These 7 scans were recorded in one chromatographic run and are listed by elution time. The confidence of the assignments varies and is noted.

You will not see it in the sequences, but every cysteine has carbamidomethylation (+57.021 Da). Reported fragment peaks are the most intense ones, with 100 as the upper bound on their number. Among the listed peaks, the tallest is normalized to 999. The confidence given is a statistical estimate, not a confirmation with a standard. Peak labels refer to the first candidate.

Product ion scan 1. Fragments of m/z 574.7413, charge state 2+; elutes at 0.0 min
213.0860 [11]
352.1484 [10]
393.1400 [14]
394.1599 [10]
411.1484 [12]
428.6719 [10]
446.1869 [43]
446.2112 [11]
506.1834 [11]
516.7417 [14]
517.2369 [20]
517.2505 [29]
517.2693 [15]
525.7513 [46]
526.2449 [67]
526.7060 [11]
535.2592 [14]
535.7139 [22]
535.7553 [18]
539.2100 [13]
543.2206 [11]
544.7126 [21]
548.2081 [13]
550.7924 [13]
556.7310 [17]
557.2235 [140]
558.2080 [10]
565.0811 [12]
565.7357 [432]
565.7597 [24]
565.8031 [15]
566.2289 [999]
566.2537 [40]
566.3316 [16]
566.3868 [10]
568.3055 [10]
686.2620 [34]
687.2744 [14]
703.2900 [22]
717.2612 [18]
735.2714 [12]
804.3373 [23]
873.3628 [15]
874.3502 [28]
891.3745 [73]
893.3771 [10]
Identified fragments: 703.2900 is y4, 352.1484 is y4++, 804.3373 is y5 +T, 891.3745 is y6 +S, 446.1869 is b4, 686.2620 is y4-NH3, 394.1599 is y5-NH3++, 873.3628 is y6-H2O, 874.3502 is y6-NH3, 557.2235 is b5-H2O, 558.2080 is b5-NH3, 525.7513 is precursor-H3PO4++, 565.7357 is precursor-H2O++, 566.2289 is precursor-NH3++
Best candidate: QESTEY(+79.97)RR (90%)

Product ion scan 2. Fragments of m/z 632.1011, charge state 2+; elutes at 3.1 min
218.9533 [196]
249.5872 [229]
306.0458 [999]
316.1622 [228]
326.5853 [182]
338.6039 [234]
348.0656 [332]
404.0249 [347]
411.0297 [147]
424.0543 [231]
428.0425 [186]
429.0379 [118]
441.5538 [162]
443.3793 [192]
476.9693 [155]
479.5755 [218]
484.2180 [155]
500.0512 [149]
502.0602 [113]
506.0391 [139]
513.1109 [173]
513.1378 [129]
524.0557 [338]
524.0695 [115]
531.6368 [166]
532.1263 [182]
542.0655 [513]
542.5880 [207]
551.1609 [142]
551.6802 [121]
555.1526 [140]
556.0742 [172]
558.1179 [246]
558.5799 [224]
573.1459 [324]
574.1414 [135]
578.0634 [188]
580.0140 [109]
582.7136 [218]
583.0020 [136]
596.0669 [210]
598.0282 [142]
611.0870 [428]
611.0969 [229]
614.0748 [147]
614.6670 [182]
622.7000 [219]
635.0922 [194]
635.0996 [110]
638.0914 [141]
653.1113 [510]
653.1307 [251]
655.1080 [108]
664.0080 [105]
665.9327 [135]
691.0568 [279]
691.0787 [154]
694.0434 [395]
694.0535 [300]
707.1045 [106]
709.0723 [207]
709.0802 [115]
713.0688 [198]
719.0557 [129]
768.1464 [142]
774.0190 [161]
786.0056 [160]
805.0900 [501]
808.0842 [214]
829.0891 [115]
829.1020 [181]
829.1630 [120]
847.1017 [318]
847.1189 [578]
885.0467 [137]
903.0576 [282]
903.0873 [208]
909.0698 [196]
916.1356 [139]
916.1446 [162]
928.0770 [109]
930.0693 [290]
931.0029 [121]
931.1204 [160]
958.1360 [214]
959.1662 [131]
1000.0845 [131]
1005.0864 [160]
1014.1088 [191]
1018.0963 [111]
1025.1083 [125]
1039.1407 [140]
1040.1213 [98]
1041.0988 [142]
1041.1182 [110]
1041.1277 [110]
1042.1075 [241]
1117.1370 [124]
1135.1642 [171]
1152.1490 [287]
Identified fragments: -
Best candidate: no reliable match

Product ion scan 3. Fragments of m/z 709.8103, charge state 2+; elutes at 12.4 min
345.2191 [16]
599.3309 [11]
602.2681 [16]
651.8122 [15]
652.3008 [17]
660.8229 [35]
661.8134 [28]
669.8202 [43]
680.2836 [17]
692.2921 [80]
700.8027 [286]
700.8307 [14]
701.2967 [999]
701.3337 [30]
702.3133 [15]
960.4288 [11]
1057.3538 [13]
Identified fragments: 345.2191 is y3 +AVR, 960.4288 is y7, 602.2681 is y9++ +NE, 599.3309 is y5-NH3, 1057.3538 is b8-NH3, 660.8229 is precursor-H3PO4++, 700.8027 is precursor-H2O++, 701.2967 is precursor-NH3++
Best candidate: QSNETY(+79.97)RDAVR (80%); alternatively QSNET(+79.97)YRDAVR (10%)
The fragments leave the site open.

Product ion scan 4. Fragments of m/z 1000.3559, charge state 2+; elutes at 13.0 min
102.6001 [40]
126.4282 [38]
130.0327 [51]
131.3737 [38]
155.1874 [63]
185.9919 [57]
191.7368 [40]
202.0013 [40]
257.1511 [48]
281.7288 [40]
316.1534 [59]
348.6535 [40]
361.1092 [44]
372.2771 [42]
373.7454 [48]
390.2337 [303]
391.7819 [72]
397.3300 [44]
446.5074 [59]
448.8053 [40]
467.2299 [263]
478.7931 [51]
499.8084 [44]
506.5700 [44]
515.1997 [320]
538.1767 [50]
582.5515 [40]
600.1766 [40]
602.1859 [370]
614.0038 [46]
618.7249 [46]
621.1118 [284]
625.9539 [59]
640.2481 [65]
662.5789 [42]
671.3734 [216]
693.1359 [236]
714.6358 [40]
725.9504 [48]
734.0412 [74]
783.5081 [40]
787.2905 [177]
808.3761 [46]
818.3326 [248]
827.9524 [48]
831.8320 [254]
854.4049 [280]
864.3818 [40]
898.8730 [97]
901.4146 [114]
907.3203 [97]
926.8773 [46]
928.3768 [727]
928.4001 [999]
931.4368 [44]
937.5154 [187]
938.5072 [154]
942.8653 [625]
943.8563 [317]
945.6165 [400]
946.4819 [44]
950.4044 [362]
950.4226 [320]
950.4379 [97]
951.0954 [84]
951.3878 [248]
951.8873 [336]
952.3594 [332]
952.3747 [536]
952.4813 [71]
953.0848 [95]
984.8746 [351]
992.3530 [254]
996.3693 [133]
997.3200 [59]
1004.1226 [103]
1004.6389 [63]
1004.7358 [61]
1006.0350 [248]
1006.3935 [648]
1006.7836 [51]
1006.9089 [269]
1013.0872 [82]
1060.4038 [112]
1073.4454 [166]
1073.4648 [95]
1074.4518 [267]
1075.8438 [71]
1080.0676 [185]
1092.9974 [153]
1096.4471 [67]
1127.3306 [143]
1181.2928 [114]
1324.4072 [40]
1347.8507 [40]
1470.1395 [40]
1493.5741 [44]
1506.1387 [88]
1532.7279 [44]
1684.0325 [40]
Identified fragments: -
Best candidate: not identified

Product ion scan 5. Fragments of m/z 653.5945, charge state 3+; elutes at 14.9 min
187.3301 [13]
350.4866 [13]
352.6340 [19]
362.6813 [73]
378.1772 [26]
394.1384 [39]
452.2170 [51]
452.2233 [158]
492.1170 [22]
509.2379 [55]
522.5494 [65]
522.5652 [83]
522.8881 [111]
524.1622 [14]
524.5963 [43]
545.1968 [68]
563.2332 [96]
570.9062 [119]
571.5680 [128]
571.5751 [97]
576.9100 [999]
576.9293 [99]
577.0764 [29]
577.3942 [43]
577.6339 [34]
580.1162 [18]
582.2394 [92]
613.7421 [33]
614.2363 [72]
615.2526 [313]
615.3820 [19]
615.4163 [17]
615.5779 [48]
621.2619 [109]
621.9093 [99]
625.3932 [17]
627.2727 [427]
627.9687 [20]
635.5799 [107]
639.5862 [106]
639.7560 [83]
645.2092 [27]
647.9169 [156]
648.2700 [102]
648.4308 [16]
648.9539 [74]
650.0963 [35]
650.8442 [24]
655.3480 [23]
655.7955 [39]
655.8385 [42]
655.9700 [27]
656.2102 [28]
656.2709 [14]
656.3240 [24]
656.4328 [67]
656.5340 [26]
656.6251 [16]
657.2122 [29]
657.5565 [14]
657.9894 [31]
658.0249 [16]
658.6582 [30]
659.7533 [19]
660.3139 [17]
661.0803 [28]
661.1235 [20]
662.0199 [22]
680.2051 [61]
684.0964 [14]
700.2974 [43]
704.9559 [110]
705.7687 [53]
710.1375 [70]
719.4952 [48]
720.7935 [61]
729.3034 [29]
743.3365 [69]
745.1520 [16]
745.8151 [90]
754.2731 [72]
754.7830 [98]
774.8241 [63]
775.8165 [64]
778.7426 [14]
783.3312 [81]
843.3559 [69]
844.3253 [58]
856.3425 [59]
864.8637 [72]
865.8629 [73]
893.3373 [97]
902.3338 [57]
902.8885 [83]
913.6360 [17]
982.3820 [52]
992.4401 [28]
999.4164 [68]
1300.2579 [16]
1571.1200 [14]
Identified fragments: 452.2233 is y4, 783.3312 is y13++, 864.8637 is y14++ +Y, 576.9100 is y14+++, 615.2526 is y15+++ +D, 754.2731 is b12++, 378.1772 is y3-NH3, 774.8241 is y13-NH3++, 856.3425 is y14-NH3++, 647.9169 is precursor-NH3+++
Best candidate: DDYPSRGY(+79.97)SDRDGYGR (45%); alternatively DDY(+79.97)PSRGYSDRDGYGR (10%)
The fragments leave the site open.

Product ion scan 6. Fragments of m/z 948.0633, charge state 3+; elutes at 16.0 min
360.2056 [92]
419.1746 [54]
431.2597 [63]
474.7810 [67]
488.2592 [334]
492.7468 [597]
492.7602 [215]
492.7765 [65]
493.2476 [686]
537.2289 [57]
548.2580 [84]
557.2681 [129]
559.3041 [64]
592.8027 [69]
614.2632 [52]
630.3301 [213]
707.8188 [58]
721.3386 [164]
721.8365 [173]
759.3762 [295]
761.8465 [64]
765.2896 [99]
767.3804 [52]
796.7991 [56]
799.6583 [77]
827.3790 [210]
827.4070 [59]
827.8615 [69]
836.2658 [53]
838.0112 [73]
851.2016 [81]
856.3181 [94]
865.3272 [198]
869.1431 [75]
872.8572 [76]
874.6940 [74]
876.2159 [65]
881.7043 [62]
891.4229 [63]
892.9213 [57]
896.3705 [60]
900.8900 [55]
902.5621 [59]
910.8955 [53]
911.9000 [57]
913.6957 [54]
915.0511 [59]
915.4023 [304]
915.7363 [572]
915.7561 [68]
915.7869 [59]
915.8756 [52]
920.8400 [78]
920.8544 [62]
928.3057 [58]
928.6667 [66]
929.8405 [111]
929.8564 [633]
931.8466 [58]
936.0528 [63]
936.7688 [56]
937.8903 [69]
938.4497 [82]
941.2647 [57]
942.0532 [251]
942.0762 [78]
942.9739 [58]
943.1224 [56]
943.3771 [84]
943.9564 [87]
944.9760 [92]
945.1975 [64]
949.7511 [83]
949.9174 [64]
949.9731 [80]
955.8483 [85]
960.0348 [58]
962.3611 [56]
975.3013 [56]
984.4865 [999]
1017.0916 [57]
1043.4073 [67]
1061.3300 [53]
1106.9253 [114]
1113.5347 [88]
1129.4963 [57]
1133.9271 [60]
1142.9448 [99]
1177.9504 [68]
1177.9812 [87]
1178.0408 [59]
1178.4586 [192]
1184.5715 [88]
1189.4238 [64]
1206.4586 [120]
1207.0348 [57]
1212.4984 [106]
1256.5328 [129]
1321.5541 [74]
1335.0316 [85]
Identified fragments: 360.2056 is y3 +QGR, 488.2592 is y5 +GA, 559.3041 is y6 +A, 630.3301 is y7 +A, 759.3762 is y8 +E, 984.4865 is y10 +PQ, 492.7468 is y10++, 1113.5347 is y11 +E, 557.2681 is y11++, 1184.5715 is y12 +A, 721.3386 is y14++ +QE, 827.3790 is y16++ +PD, 891.4229 is y17++ +K, 1212.4984 is y23++, 419.1746 is b4, 1061.3300 is b10, 1189.4238 is b11 +K, 765.2896 is b14++ +PDQ, 865.3272 is b16++ +EA, 929.8405 is b17++ +E, 1106.9253 is b20++ +PQE, 1177.9504 is b22++ +AA, 1206.4586 is b23++ +G, 548.2580 is y11-H2O++, 1207.0348 is y24-H3PO4++, 856.3181 is b16-H2O++, 920.8400 is b17-H2O++, 1133.9271 is b21-NH3++, 915.4023 is precursor-H3PO4+++, 942.0532 is precursor-H2O+++, 493.2476 is y10++ isotope, 721.8365 is y14++ isotope, 915.7363 is precursor-H3PO4+++ isotope
Best candidate: TTESGSDS(+79.97)ESKPDQEAEPQEAAGAQGR (40%); alternatively TTESGS(+79.97)DSESKPDQEAEPQEAAGAQGR (35%); alternatively TTESGSDSES(+79.97)KPDQEAEPQEAAGAQGR (15%); alternatively TTES(+79.97)GSDSESKPDQEAEPQEAAGAQGR (10%)
The fragments leave the site open.

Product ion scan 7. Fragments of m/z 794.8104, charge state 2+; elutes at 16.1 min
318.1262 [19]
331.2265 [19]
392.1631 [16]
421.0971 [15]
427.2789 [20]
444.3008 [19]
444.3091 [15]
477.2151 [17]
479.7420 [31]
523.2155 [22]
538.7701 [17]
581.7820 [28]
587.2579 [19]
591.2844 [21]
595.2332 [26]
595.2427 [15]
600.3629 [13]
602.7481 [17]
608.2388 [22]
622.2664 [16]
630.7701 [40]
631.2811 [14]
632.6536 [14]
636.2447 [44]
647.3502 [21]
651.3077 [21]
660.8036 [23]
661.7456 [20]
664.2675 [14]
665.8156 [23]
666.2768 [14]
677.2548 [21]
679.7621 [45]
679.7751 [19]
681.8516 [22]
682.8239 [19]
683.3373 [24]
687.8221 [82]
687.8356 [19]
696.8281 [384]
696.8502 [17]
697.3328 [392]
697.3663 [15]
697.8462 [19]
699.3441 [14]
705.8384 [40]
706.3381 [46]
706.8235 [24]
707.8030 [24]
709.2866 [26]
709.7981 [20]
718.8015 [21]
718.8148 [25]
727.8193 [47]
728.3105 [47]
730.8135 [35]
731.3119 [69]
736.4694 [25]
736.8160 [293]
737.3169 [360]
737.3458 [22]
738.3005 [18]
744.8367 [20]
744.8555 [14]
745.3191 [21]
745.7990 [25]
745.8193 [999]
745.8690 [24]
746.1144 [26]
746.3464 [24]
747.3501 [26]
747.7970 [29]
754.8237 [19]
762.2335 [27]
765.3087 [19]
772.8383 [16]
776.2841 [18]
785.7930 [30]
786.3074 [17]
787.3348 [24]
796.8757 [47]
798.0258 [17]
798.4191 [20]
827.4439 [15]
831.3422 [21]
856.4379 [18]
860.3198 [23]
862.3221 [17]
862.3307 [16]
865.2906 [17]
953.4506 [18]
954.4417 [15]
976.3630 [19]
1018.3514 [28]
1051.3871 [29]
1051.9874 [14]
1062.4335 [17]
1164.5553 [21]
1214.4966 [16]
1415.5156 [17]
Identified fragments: 331.2265 is y2 +RR, 444.3008 is y3 +L, 1051.3871 is y8, 636.2447 is y10++ +GY, 679.7621 is y11++ +S, 318.1262 is b3 +TES, 595.2332 is b6 +GYG, 762.2335 is b7 +S(+79.97), 427.2789 is y3-NH3, 600.3629 is y5-H3PO4, 976.3630 is y7-H2O, 477.2151 is y8-H3PO4++, 587.2579 is y10-H3PO4++, 630.7701 is y11-H3PO4++, 664.2675 is b7-H3PO4, 745.8193 is precursor-H3PO4++, 785.7930 is precursor-H2O++, 786.3074 is precursor-NH3++
Best candidate: TESGYGS(+79.97)ESS(+79.97)LRR (45%); alternatively TESGYGS(+79.97)ES(+79.97)SLRR (45%)
The fragments leave the site open.

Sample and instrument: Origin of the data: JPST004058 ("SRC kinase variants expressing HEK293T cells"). Biological source: Homo sapiens. Recorded for this sample: strain: HEK293T; material: cell lysate; extract: TiO2 phosphopeptide enrichment. The proteins had been digested by trypsin.